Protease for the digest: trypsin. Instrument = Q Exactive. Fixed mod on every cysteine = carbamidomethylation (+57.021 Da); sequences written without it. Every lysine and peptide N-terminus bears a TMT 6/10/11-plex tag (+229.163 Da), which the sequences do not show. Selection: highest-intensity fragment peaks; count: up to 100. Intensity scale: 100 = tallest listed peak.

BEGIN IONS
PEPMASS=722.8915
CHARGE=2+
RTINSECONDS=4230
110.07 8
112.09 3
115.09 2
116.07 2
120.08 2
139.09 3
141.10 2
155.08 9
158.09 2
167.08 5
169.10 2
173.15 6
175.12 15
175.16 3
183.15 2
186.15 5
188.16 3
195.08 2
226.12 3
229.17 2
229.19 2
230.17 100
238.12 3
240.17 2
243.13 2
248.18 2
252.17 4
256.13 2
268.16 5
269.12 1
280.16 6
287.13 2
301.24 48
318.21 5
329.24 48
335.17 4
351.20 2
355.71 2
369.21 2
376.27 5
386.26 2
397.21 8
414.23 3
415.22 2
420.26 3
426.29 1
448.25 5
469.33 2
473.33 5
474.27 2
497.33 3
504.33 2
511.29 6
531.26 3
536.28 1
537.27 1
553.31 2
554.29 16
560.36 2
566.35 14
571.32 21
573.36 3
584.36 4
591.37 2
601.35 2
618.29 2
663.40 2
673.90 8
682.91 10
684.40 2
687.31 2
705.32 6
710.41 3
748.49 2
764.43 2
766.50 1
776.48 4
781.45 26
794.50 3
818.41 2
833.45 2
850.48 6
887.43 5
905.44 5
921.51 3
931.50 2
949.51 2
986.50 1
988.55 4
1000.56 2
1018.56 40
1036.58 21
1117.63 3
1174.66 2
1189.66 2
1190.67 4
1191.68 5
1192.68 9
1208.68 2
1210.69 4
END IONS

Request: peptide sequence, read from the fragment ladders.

Neutral mass 1443.768 Da (precursor m/z 722.8915, 2+).

y ions read from the C-terminal end; the starting point is water plus a proton (19.018):
y1 175.12: +156.10 = R
y? 474.27: +299.15 = possibly L/I + W
y? 571.32: +97.05 = P
y? 684.40: +113.08 = L/I
y? 781.45: +97.05 = P
MH+ minus the last y ion: 663.33 = a gap, not read here

The b ions, taken from the N-terminus, build up from a proton (1.007):
b1 329.24: +328.23 = V with the terminal +229.16
b2 426.29: +97.05 = P
b3 497.33: +71.04 = A

From b 497.33, y 781.45 and the neutral mass: 167.00 = S(+79.97)

What the steps support is VPAS(+79.97)PLP(299.15 Da)R; they leave the rest open. Read L as L or I.

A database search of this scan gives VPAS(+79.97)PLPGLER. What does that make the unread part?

GLE weighs 299.148, for the gap of 299.15.
Total: 1443.769 Da calculated, 1443.768 Da from the precursor.

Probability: 0.99
Peak labels: Imm-R-NH3 = 112.09, internal PA-CO = 141.10, internal PG = 155.08, y1-NH3 = 158.09, internal PA = 169.10, y1 = 175.12, intact tag = 230.17, internal LE = 243.13, internal LPG = 268.16, y2-NH3 = 287.13, a1 = 301.24, b1 = 329.24, internal PGLE = 397.21, b2 = 426.29, a3 = 469.33, y4 = 474.27, b3 = 497.33, y5-H2O = 553.31, y5-NH3 = 554.29, b4-H3PO4 = 566.35, y5 = 571.32, b5-H3PO4 = 663.40, parent-H3PO4²⁺ = 673.90, y6 = 684.40, y7-NH3 = 764.43, b6-H3PO4 = 776.48, y7 = 781.45, y8-H3PO4 = 850.48, y9-H3PO4 = 921.51, y10-H3PO4 = 1018.56